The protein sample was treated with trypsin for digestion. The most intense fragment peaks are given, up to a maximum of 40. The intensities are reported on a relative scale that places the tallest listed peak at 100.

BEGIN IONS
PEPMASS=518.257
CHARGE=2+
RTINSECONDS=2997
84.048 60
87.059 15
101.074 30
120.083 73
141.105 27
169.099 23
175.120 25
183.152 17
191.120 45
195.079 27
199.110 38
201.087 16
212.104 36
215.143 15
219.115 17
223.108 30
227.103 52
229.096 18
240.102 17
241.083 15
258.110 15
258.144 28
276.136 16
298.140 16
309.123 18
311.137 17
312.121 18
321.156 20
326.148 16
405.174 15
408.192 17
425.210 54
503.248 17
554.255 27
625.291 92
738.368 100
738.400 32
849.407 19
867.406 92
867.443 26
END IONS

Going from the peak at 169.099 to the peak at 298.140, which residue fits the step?
The difference is 129.041, which corresponds to glutamate (E), residue mass 129.043.

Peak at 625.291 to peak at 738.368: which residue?
Taking the difference yields 113.077, in agreement with leucine or isoleucine (L/I), residue mass 113.084.

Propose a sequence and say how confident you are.
APELAESYR
Estimated confidence: 99%
Also possible: nothing close

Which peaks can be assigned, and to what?
141.105 (a2), 169.099 (b2), 175.120 (y1), 199.110 (int(PE-CO)), 201.087 (int(AE)), 227.103 (int(PE)), 298.140 (b3), 321.156 (y2-NH3), 408.192 (y3-NH3), 425.210 (y3), 554.255 (y4), 625.291 (y5), 738.368 (y6), 849.407 (y7-H2O), 867.406 (y7)